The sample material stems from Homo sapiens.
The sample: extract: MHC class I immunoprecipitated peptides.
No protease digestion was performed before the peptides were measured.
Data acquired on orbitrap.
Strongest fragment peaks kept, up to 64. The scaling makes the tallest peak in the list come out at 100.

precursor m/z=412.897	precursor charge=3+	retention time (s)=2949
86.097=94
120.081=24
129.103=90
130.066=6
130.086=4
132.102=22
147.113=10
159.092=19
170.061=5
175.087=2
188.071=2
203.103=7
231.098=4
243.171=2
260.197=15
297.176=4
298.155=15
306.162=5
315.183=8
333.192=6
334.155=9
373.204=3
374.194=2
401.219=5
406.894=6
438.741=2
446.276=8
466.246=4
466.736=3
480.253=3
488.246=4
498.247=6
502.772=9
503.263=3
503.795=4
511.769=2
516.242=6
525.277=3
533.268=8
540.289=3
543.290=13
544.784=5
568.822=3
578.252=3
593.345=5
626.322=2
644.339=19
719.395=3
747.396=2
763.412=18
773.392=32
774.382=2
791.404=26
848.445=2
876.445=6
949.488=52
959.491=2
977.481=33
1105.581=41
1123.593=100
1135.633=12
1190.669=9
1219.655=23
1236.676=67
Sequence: TEREKFWKI [99%]
Explained intensity: 62% | Backbone bonds with an ion: 7 of 8 | Protein match: BLOC-2 complex member HPS5 (HPS5, Q9UPZ3) | Residues: 202-210 | Observed mass: 1235.669 Da
Ion assignments: 86.097 -> imm. L/I, 1236.676 -> precursor, 949.488 -> a7, 1105.581 -> b8, 977.481 -> b7, 773.392 -> b6-H2O, 791.404 -> b6, 120.081 -> imm. F, 132.102 -> y1, 159.092 -> imm. W, 644.339 -> b5, 763.412 -> a6, 260.197 -> y2, 543.290 -> internal EREK, 1135.633 -> y8, 334.155 -> internal FW, 315.183 -> internal WK, 446.276 -> y3, 203.103 -> a2, 516.242 -> b4, 406.894 -> precursor-H2O+++, 306.162 -> internal FW-CO, 593.345 -> y4, 544.784 -> b8-NH3++, 488.246 -> a4, 297.176 -> y4++, 503.795 -> y7++, 231.098 -> b2, 243.171 -> y2-NH3, 774.382 -> b6-NH3, 626.322 -> b5-H2O